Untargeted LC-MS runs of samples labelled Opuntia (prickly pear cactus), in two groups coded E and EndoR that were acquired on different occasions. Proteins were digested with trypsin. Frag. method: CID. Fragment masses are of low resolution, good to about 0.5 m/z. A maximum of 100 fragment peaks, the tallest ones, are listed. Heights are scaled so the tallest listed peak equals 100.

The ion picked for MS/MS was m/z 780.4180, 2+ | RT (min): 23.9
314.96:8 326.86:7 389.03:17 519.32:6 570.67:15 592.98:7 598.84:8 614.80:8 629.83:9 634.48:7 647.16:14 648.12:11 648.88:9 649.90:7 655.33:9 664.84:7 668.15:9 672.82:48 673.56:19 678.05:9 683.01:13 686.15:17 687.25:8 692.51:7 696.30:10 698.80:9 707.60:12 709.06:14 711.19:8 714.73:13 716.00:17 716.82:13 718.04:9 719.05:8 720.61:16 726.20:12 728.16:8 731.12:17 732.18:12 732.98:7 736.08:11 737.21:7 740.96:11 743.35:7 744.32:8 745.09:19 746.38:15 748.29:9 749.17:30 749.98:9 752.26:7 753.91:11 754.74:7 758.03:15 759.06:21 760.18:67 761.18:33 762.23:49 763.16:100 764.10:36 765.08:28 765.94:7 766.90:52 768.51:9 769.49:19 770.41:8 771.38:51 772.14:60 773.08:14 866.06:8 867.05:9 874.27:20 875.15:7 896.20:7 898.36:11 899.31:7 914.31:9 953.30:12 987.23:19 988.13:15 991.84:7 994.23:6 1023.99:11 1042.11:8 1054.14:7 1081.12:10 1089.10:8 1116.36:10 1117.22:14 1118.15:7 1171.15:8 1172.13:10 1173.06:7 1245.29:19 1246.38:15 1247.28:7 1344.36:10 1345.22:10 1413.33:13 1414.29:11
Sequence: SKVEELNLEENKK
How sure: confident, 99%
Lower-ranked matches: none found
Mods: none
Molecular formula: C66H114N18O25
Calculated monoisotopic mass: 1558.8203 Da
Explained intensity: 25%
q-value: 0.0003
Residues the ladder does not order: S1-K2, N11-K13
Fragment matches: y3 (389.03) | y5 (647.16) | y6 (760.18) | y7 (874.27) | y8 (987.23) | y9 (1116.36) | y10 (1245.29) | y11 (1344.36) | y11 2+ (672.82) | b3 (314.96) | b6 (686.15) | b6-H2O (668.15) | b8-NH3 (896.20) | p-H2O 2+ (771.38) | b6 13C (687.25) | y6 13C (761.18) | y7 13C (875.15) | y10 13C (1246.38)